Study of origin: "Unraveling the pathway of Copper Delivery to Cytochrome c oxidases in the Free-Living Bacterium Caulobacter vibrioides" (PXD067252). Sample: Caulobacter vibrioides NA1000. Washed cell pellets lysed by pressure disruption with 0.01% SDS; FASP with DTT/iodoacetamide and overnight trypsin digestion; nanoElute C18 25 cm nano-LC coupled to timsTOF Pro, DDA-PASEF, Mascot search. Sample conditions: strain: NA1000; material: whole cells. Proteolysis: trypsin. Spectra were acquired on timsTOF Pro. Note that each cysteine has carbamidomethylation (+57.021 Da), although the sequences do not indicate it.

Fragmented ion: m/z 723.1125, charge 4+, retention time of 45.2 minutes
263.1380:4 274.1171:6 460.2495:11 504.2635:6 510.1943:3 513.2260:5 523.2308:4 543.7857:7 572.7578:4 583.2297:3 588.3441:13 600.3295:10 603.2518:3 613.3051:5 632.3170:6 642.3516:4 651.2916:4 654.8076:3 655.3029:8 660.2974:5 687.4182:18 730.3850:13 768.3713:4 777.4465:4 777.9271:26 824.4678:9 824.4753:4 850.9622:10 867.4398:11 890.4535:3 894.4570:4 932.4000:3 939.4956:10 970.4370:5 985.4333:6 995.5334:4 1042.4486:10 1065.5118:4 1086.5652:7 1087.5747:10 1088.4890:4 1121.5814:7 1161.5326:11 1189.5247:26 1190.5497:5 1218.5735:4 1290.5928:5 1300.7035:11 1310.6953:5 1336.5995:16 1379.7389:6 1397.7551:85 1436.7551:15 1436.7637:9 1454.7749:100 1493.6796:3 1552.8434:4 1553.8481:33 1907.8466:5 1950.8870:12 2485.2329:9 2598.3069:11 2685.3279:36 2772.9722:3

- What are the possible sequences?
  GFSLQGHEEGFFVGPTLFDHVKPTSR (0.99)

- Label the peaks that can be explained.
  274.1171: b3-H2O | 460.2495: y4 | 513.2260: b10-NH3²⁺ | 543.7857: y9²⁺ | 588.3441: y5 | 600.3295: y10²⁺ | 642.3516: y11-NH3²⁺ | 660.2974: b12-NH3²⁺ | 687.4182: y6 | 824.4753: y7 | 850.9622: y15²⁺ | 939.4956: y8 | 985.4333: b9 | 1042.4486: b10 | 1086.5652: y9 | 1161.5326: a11 | 1189.5247: b11 | 1300.7035: y11 | 1336.5995: b12 | 1379.7389: y12-H2O | 1397.7551: y12 | 1436.7637: y13-H2O | 1454.7749: y13 | 1553.8481: y14 | 2485.2329: y22 | 2598.3069: y23 | 2685.3279: y24

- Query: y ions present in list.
  y4, y5, y6, y7, y8, y9, y10, y11, y12, y13, y14, y15, y22, y23 and y24.

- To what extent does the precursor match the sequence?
  -1.3 ppm, based on a calculated m/z of 723.1134.

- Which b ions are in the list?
  b9, b10, b11 and b12.

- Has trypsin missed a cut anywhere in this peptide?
  No, none.